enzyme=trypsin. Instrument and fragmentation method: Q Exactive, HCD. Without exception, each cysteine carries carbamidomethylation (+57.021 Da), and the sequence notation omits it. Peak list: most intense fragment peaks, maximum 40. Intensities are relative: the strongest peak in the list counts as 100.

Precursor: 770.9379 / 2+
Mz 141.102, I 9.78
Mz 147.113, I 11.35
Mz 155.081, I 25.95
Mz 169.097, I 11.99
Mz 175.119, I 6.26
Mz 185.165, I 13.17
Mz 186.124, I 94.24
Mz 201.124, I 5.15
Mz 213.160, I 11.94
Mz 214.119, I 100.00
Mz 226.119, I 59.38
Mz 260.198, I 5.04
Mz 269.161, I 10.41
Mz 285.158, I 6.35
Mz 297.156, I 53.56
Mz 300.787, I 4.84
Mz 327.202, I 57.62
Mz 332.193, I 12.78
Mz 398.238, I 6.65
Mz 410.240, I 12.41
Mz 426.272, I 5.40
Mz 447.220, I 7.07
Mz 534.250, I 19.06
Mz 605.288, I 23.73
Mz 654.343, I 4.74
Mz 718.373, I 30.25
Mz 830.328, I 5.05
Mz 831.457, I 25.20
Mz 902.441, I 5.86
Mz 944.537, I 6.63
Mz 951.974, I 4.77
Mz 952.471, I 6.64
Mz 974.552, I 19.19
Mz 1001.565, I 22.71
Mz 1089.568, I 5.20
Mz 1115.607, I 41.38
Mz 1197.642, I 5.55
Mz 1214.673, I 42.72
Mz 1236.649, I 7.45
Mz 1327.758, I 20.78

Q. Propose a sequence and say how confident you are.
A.
#1 NVIVNGLILASDGQK | firm, 99%

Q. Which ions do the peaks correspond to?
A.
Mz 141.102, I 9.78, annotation ?
Mz 147.113, I 11.35, annotation y1
Mz 155.081, I 25.95, annotation ?
Mz 169.097, I 11.99, annotation ?
Mz 175.119, I 6.26, annotation ?
Mz 185.165, I 13.17, annotation internal VI-CO
Mz 186.124, I 94.24, annotation a2
Mz 201.124, I 5.15, annotation ?
Mz 213.160, I 11.94, annotation internal VI
Mz 214.119, I 100.00, annotation b2
Mz 226.119, I 59.38, annotation ?
Mz 260.198, I 5.04, annotation ?
Mz 269.161, I 10.41, annotation ?
Mz 285.158, I 6.35, annotation internal NGL
Mz 297.156, I 53.56, annotation ?
Mz 300.787, I 4.84, annotation ?
Mz 327.202, I 57.62, annotation b3
Mz 332.193, I 12.78, annotation y3
Mz 398.238, I 6.65, annotation internal NGLI
Mz 410.240, I 12.41, annotation ?
Mz 426.272, I 5.40, annotation b4
Mz 447.220, I 7.07, annotation y4
Mz 534.250, I 19.06, annotation y5
Mz 605.288, I 23.73, annotation y6
Mz 654.343, I 4.74, annotation ?
Mz 718.373, I 30.25, annotation y7
Mz 830.328, I 5.05, annotation ?
Mz 831.457, I 25.20, annotation y8
Mz 902.441, I 5.86, annotation ?
Mz 944.537, I 6.63, annotation y9
Mz 951.974, I 4.77, annotation ?
Mz 952.471, I 6.64, annotation ?
Mz 974.552, I 19.19, annotation ?
Mz 1001.565, I 22.71, annotation y10
Mz 1089.568, I 5.20, annotation ?
Mz 1115.607, I 41.38, annotation y11
Mz 1197.642, I 5.55, annotation y12-NH3
Mz 1214.673, I 42.72, annotation y12
Mz 1236.649, I 7.45, annotation ?
Mz 1327.758, I 20.78, annotation y13

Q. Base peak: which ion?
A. m/z 214.119 is identified as b2, representing the first 2 residues (NV), charge 1+.

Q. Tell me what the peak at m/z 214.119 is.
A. The annotation at m/z 214.119 is b2, which stands for the first 2 residues (NV), charge 1+.

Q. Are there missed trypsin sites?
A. There are none.